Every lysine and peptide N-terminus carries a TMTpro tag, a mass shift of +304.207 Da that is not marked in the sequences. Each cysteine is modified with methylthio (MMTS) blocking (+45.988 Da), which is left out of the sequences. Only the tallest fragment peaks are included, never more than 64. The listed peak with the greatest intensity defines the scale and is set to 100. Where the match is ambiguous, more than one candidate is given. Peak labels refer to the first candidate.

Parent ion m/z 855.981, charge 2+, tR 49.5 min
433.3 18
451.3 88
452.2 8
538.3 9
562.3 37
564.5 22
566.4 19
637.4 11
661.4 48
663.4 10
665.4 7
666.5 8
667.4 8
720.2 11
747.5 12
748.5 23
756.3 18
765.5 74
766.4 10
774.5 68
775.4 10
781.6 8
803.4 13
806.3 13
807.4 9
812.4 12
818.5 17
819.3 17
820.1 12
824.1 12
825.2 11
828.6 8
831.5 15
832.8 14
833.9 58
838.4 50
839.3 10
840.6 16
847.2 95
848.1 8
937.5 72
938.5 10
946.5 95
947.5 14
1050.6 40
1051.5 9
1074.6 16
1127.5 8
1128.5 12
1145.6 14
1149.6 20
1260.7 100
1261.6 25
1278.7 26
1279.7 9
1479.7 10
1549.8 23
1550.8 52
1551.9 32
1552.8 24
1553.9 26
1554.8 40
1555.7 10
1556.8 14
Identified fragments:
| m/z | ion |
|---|---|
| 433.3 | b1 or y1-H2O |
| 451.3 | y1 |
| 452.2 | y1 M+1 |
| 562.3 | b2 |
| 566.4 | y2 |
| 637.4 | y3 |
| 661.4 | b3 |
| 747.5 | y4-H2O |
| 748.5 | y4-NH3 |
| 765.5 | y4 |
| 766.4 | y4 M+1 |
| 774.5 | b4 |
| 775.4 | b4 M+1 |
| 831.5 | b5 |
| 847.2 | prec-H2O 2+ |
| 937.5 | y6 |
| 938.5 | y6 M+1 |
| 946.5 | b6 |
| 947.5 | b6 M+1 |
| 1050.6 | y7 |
| 1051.5 | y7 M+1 |
| 1074.6 | b7 |
| 1127.5 | b8-H2O |
| 1128.5 | b8-NH3 |
| 1145.6 | b8 |
| 1149.6 | y8 |
| 1260.7 | b9 |
| 1261.6 | b9 M+1 |
| 1278.7 | y9 |
| 1279.7 | y9 M+1 |
Match: QEVIGDQADK
Assignment confidence: confident, 99%
Modified residues: only the fixed ones | Calculated mass: 1709.9445 Da | Backbone bonds with an ion: 9 of 9 | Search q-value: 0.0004 | From protein: Chromodomain-helicase-DNA-binding protein 7 (CHD7, Q9P2D1)

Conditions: Sample origin: Homo sapiens. Experimental condition: strain: neuroblastoma cell line expressing inducible ALK-BirA*; material: cells; extract: streptavidin pull-down of biotinylated proteins. enzyme=trypsin. Fragment spectra were generated by CID and measured on Orbitrap Fusion Lumos. Low-resolution MS/MS; allow 0.5 m/z on fragment masses.